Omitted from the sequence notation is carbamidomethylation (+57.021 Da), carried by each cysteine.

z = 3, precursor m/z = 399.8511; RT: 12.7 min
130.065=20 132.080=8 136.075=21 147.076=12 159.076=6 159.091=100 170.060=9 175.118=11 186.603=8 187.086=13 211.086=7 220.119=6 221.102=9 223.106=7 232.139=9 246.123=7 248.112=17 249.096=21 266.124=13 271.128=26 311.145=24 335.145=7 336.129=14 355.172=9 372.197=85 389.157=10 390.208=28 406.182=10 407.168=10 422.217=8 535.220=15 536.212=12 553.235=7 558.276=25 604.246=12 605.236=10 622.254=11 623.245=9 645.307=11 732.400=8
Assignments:
int. SA	159.08
immonium W	159.09
y1+	175.12
y4++	186.60
y2+	232.14
b2-H2O+	248.11
b2-NH3+	249.10
b2+	266.12
y5-NH3++	271.13
b3-H2O+	335.15
b3-NH3+	336.13
y4-NH3+	355.17
y4+	372.20
b4-H2O+	406.18
b4-NH3+	407.17
b5-H2O+	535.22
b5-NH3+	536.21
b5+	553.24
y5+	558.28
b6-H2O+	622.25
b6-NH3+	623.25
y6+	645.31
Peptide candidates: {"QHSAESWGT[-18.0106]GR": "probable"}
PTMs: dehydration on T9
Molecular formula: C50H72N18O17
Calculated mass: 1196.5323 Da
Bonds covered: 6 of 10
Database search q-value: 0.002
Organism: Caenorhabditis elegans
Precursor neutral mass: 1196.531 Da
Residues the ladder does not order: Q1-H2, S3-E5, G8-T9

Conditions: organism=Caenorhabditis elegans. Conditions of this sample: material: embryos; treatment: heat stress (26 °C); extract: GFP-Trap immunoprecipitation. enzyme=trypsin. Instrument and fragmentation method: Orbitrap Exploris 480, HCD.